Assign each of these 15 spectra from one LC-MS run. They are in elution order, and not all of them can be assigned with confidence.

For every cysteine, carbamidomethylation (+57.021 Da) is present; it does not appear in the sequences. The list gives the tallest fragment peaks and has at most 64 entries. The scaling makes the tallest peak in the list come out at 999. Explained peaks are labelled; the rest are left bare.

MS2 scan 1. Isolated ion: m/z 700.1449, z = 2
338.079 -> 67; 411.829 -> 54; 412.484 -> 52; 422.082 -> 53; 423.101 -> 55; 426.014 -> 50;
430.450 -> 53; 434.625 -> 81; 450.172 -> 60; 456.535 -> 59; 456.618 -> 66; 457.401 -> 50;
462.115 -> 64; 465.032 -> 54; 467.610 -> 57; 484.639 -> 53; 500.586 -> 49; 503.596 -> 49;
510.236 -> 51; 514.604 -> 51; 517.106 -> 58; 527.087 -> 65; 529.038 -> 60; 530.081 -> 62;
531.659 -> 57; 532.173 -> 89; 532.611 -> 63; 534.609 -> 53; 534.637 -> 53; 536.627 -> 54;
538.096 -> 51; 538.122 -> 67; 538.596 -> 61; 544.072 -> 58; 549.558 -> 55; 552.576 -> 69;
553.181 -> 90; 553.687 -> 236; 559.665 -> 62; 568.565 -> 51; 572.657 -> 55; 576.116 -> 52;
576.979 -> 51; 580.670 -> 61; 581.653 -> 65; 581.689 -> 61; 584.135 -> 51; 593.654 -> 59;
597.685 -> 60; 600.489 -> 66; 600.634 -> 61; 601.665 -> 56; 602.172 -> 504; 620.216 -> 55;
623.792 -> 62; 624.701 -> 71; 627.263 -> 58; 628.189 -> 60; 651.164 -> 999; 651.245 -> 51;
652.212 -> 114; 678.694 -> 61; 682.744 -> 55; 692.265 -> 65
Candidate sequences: unidentified

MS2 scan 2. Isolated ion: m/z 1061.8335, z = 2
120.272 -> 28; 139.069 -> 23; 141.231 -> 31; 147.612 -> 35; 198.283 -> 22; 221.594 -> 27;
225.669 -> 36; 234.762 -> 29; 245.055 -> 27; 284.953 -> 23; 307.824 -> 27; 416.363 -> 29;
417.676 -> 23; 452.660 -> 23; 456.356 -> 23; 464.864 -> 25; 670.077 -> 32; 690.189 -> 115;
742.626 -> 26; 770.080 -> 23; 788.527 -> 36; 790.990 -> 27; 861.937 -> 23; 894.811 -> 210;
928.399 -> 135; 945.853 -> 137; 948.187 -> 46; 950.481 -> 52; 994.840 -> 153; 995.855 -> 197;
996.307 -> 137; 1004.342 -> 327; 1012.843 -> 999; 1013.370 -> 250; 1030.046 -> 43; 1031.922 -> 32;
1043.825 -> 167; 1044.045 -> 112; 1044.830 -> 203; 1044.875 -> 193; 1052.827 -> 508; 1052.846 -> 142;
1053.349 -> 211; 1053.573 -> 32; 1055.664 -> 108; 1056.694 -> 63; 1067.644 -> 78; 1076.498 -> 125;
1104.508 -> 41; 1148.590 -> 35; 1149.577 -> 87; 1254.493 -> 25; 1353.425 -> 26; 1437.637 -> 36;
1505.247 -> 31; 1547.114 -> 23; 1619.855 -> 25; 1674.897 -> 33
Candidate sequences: none found

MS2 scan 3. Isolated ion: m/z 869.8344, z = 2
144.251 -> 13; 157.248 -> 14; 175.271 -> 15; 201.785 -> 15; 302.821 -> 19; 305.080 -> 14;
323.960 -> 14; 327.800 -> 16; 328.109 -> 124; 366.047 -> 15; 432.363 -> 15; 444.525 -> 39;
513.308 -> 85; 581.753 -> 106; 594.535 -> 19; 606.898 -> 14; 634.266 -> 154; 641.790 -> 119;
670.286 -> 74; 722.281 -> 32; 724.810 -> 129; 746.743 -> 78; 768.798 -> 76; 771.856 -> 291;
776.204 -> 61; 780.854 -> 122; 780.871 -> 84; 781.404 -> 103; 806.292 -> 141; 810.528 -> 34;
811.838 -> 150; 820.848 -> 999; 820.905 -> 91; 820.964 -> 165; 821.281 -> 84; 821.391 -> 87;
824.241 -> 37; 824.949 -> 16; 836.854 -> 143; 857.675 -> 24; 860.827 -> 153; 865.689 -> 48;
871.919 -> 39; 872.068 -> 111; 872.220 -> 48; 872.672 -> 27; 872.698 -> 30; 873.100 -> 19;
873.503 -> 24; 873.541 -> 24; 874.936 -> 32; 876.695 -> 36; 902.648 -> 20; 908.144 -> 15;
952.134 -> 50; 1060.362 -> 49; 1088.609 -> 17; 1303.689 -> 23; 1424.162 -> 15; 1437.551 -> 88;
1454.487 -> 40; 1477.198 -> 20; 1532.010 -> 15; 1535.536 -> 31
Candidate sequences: no reliable match

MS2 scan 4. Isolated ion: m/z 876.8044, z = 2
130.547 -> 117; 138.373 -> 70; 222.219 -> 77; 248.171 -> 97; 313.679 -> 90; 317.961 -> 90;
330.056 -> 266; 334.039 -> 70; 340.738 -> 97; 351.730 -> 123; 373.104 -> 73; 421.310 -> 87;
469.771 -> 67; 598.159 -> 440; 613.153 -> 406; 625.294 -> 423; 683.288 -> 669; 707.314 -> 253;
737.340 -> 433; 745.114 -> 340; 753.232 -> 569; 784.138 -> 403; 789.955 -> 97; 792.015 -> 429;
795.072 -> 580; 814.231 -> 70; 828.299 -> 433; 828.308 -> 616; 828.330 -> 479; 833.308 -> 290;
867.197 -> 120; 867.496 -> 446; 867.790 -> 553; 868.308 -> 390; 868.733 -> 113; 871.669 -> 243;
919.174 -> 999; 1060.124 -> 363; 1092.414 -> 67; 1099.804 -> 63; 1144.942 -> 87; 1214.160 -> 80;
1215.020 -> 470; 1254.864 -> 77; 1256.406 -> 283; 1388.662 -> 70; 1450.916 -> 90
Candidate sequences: not identified

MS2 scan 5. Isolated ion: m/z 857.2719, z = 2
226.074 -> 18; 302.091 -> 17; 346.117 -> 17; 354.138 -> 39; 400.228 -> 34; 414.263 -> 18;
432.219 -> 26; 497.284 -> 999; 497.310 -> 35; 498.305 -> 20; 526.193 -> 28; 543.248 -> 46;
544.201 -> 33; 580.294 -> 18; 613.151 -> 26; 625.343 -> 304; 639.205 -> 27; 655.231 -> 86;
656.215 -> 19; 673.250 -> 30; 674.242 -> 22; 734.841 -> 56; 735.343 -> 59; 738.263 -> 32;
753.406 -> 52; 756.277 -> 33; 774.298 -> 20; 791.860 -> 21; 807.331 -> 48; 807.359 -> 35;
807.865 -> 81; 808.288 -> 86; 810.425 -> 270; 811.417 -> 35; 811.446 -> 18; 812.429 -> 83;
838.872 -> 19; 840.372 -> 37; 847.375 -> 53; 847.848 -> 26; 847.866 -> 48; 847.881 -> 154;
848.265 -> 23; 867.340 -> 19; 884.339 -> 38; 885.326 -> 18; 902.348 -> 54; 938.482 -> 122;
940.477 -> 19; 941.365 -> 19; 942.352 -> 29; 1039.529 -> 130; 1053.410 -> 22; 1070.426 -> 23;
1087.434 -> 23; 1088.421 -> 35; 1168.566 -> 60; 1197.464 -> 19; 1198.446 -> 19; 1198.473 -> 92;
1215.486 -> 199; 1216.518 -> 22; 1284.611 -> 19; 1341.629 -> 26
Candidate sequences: no reliable match
Seems to contain ions of: ENQGDETQGQQPPQR/2 at m/z 856.39, with y3+ 400.228, y4+ 497.284, b5+ 544.201, y5+ 625.343, y7+ 810.425, b8+ 902.348, y8+ 938.482, y9+ 1039.529, b10+ 1087.434, y10+ 1168.566, b11+ 1215.486

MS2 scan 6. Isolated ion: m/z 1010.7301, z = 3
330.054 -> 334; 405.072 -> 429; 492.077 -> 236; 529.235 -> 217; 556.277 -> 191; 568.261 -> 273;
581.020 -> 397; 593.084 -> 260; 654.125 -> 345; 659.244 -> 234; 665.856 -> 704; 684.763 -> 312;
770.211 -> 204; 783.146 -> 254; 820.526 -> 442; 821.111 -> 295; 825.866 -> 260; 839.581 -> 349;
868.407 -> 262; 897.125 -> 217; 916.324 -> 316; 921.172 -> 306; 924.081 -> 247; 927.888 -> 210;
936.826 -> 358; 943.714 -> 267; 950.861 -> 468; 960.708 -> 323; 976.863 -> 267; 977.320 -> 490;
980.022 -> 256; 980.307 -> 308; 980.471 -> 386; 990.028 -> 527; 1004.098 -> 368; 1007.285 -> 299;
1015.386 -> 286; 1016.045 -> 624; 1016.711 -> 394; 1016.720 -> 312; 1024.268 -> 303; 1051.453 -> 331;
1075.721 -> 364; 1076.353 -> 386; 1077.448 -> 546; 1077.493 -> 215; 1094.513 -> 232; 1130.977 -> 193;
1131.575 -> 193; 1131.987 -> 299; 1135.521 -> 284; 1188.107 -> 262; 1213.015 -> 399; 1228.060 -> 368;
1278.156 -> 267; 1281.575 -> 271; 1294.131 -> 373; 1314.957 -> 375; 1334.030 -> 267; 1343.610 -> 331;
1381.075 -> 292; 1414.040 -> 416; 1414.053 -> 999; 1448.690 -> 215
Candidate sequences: unidentified

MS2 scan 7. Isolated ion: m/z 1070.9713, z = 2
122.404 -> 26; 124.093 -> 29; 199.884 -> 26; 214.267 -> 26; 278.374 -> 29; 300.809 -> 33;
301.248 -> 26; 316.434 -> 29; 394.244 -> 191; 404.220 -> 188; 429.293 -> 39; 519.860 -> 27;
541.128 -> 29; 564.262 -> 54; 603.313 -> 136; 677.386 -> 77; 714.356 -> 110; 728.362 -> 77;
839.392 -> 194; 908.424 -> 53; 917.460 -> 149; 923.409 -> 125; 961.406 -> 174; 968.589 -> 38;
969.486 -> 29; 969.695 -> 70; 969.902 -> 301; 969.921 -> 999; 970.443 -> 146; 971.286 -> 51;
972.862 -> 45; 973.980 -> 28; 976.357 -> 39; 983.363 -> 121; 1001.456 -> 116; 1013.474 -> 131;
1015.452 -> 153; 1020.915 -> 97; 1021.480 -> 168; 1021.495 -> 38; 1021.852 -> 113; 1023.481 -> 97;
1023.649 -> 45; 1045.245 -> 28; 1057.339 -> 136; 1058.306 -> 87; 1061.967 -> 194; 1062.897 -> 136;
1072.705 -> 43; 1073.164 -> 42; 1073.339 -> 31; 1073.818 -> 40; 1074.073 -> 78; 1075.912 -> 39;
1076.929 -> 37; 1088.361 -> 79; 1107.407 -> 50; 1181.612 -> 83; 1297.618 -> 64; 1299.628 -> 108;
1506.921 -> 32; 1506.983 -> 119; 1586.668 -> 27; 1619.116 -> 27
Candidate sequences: unidentified

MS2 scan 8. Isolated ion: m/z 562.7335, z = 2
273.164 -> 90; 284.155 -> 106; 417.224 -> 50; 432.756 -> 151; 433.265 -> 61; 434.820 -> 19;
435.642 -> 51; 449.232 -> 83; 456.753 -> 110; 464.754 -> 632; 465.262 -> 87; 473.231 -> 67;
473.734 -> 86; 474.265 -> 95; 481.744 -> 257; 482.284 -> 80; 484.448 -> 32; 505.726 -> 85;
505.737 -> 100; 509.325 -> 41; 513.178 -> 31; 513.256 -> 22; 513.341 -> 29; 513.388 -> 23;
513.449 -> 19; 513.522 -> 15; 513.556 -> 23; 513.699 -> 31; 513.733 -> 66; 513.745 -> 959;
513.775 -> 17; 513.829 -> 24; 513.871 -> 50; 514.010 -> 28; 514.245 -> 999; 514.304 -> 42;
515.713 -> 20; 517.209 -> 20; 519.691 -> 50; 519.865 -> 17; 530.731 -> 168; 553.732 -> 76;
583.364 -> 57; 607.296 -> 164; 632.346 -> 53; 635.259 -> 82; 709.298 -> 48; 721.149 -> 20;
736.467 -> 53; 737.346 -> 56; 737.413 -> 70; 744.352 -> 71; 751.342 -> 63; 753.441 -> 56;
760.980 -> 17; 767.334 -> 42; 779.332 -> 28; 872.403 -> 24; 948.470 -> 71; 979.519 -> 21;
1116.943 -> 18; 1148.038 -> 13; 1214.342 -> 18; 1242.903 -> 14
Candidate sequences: unidentified

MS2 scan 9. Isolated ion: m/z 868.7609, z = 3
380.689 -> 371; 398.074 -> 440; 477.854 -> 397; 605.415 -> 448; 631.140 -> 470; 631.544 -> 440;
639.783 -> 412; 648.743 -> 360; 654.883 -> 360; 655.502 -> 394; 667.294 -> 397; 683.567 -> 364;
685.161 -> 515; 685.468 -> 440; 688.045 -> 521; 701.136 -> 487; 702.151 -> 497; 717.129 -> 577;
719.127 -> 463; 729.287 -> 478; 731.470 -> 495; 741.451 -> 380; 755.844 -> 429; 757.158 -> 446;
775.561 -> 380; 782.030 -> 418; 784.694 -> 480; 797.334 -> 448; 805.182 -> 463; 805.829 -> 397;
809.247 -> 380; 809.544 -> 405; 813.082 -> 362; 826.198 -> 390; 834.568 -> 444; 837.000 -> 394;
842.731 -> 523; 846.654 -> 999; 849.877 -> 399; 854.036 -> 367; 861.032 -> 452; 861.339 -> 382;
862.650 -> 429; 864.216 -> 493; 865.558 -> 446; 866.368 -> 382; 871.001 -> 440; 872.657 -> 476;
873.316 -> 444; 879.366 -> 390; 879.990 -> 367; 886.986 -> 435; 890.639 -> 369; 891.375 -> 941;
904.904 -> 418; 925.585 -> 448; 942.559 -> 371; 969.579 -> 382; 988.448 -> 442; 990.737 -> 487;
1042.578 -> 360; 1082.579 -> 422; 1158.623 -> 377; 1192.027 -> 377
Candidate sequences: unassigned

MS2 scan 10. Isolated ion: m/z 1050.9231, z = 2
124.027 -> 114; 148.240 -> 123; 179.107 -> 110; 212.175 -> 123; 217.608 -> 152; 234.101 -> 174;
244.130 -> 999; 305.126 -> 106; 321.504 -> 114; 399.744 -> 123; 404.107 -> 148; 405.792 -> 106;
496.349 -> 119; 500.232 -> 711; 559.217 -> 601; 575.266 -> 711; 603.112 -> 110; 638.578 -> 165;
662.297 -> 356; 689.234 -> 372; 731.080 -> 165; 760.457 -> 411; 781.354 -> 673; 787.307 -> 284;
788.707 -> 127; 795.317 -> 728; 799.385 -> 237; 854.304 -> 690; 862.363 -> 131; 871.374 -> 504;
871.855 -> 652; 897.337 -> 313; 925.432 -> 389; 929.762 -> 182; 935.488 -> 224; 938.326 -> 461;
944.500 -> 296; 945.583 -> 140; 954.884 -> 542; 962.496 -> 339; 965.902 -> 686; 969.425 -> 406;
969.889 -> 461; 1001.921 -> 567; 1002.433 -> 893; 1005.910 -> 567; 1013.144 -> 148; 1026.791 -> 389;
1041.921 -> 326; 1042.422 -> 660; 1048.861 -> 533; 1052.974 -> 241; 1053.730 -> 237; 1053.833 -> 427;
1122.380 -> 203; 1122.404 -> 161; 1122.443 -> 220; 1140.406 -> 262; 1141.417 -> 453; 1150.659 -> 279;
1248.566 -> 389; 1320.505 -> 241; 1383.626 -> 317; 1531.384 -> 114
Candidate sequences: not identified

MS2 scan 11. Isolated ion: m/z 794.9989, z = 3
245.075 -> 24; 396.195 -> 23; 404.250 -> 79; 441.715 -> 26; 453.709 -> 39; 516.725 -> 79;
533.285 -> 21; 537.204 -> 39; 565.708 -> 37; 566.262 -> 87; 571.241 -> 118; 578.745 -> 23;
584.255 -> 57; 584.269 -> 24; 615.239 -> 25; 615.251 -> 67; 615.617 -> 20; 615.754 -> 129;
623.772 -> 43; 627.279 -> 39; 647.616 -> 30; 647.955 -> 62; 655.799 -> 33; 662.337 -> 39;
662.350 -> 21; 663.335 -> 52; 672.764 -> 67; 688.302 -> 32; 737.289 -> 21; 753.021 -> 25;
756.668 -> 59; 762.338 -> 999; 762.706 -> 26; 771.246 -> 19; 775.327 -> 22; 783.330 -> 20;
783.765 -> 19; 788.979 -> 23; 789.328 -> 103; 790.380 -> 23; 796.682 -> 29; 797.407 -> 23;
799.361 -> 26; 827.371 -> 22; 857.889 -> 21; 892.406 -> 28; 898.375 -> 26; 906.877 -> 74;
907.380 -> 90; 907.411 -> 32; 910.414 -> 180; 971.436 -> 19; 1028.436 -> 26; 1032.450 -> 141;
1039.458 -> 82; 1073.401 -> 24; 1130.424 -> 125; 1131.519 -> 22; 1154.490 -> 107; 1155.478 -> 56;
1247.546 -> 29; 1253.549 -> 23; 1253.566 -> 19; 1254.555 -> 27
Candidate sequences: no confident match

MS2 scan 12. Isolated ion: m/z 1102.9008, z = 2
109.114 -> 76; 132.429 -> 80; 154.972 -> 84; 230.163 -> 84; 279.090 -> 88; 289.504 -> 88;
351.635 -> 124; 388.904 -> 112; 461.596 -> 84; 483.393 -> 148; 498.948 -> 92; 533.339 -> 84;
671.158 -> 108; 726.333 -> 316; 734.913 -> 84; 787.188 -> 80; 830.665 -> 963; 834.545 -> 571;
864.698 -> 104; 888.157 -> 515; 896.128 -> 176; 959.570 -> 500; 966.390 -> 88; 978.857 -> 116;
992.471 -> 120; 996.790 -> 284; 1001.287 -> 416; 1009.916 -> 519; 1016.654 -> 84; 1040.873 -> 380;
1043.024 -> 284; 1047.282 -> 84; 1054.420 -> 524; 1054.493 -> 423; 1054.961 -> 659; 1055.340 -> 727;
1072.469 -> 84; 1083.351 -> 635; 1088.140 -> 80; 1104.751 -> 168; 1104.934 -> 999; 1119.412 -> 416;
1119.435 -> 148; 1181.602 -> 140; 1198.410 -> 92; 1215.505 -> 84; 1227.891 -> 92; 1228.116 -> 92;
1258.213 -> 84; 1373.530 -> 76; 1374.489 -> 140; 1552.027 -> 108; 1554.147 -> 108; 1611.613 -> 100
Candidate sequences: none found

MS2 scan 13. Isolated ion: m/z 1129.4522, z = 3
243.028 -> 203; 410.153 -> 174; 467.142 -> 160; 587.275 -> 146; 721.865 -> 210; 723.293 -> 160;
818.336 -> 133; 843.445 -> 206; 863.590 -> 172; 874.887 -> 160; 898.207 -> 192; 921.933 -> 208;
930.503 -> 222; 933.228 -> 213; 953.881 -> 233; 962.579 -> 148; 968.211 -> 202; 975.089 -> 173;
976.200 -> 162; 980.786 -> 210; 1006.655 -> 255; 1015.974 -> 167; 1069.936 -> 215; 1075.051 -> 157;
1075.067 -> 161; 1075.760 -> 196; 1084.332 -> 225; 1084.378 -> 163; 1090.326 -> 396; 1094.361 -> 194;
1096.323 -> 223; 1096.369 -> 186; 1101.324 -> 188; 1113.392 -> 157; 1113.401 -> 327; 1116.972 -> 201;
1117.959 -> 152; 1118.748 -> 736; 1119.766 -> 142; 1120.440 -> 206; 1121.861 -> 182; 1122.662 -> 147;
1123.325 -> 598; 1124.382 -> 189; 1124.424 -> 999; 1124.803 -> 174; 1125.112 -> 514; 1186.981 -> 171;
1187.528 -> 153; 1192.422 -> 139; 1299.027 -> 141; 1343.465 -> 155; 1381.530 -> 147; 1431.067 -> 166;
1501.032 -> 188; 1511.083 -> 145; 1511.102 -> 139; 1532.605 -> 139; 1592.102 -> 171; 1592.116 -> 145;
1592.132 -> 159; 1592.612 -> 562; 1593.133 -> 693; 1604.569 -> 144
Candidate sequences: unassigned

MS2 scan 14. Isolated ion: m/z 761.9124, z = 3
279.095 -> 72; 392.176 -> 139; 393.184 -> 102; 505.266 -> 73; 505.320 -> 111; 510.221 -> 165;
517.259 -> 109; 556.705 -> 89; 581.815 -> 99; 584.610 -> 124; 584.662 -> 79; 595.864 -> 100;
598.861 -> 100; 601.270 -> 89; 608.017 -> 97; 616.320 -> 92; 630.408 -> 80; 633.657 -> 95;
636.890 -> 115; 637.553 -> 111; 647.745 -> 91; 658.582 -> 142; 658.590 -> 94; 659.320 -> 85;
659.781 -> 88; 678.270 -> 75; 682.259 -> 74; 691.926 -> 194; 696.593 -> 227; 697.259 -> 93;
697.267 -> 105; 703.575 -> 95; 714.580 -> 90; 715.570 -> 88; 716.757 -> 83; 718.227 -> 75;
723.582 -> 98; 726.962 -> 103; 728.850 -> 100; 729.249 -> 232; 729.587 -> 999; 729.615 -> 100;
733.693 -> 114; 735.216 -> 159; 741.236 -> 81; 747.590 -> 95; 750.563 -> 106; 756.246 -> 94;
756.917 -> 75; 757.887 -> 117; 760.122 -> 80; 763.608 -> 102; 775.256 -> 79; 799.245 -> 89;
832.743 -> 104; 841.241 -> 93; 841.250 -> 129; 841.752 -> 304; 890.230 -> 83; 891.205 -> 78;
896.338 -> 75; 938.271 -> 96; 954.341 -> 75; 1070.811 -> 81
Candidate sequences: no confident match

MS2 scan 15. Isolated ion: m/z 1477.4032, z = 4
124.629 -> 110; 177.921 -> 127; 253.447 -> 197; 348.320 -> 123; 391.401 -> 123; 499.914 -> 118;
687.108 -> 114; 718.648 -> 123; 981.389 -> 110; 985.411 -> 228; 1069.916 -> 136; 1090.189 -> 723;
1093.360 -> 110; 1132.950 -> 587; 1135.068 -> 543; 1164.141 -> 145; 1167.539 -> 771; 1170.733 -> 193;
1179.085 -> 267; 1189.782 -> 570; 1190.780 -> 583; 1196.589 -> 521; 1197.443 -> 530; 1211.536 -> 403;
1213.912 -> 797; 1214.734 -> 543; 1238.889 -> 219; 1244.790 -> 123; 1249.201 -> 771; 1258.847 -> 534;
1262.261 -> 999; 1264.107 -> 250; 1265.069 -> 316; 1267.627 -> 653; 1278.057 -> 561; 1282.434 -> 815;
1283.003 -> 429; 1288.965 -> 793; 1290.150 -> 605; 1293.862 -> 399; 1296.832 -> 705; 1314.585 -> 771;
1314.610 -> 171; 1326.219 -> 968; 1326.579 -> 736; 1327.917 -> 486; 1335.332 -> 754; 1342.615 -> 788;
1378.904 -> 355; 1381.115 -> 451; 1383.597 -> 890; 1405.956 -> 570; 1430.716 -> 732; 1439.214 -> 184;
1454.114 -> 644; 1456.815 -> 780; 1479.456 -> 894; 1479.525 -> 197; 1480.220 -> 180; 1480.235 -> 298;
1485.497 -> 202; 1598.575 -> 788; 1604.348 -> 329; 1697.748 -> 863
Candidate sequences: no peptide assigned

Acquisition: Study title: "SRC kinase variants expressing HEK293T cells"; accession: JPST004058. Species: Homo sapiens. Lysate digested with EasyPep Mini kit; phosphopeptides enriched with High-Select TiO2 kit; LC-MS/MS. Experimental condition: strain: HEK293T; material: cell lysate; extract: TiO2 phosphopeptide enrichment. Proteins were proteolysed with trypsin.